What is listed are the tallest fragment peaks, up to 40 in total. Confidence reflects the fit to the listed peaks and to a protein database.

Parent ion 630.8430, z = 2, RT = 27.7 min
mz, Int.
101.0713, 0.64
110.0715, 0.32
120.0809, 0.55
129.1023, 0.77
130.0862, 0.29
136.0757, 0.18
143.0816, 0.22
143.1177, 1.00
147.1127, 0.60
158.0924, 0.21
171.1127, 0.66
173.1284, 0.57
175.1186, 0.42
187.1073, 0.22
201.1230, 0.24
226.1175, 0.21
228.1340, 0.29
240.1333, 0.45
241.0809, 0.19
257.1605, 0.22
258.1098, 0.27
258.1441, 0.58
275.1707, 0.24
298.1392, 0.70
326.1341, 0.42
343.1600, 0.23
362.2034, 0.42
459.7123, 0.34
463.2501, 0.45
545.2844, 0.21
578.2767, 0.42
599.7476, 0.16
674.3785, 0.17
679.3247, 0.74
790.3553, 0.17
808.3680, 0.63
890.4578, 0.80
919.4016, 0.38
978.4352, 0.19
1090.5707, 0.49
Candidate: AVSISEDVANKK
Confidence: highly likely
Modifications: none; Elemental formula: C53H93N15O20; Matched intensity: 36%; Cleavages seen: 5 of 11; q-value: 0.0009; Protein's organism: Drosophila melanogaster; Neutral mass: 1259.671 Da; Termini: one end was not made by the enzyme
Fragment ions: 129.1023: y1-H2O | 130.0862: y1-NH3 | 143.1177: a2 | 147.1127: y1 | 171.1127: b2 | 240.1333: b3-H2O | 258.1441: b3 | 674.3785: y6 | 890.4578: y8 | 1090.5707: y10

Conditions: In terms of species, the sample is from Drosophila melanogaster. The peptides result from digestion with trypsin. Fragmentation was carried out by HCD, with Q Exactive as the instrument.